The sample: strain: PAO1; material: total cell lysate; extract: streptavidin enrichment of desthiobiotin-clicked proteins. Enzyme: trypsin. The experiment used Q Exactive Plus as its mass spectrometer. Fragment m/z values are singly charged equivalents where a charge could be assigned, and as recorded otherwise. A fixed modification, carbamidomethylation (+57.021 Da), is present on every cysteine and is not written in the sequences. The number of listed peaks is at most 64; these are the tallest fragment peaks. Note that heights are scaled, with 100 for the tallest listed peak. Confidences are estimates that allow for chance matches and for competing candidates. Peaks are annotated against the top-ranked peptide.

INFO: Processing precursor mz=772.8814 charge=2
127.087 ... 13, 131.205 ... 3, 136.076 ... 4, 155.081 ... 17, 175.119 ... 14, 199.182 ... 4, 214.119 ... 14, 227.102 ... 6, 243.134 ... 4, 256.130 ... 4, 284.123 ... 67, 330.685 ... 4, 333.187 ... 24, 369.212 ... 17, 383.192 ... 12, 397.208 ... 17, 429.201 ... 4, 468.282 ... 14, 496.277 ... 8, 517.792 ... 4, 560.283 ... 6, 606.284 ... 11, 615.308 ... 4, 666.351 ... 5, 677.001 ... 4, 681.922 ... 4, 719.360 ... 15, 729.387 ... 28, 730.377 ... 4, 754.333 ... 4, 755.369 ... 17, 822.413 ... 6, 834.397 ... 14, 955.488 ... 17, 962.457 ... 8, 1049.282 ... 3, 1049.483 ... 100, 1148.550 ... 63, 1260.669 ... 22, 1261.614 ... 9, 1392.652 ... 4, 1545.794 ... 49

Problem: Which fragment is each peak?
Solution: a2 (127.09); b2 (155.08); y1 (175.12); int PE (227.10); int EI (243.13); a3 (256.13); b3 (284.12); y3 (333.19); a4 (369.21); b4 (397.21); a5 (468.28); b5 (496.28); y6 (606.28); y7 (719.36); y8 (834.40); y9 (962.46); y10 (1049.48); y11 (1148.55)

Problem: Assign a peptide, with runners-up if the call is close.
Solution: {"GPEIVSQDISADGTR": "confident, 99%"}

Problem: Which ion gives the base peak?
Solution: The signal at m/z 1049.483 is annotated y10: the last 10 residues (SQDISADGTR), charge 1+.

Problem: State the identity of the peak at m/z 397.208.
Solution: Ion: b4. m/z: 397.208. Corresponds to the first 4 residues (GPEI), charge 1+.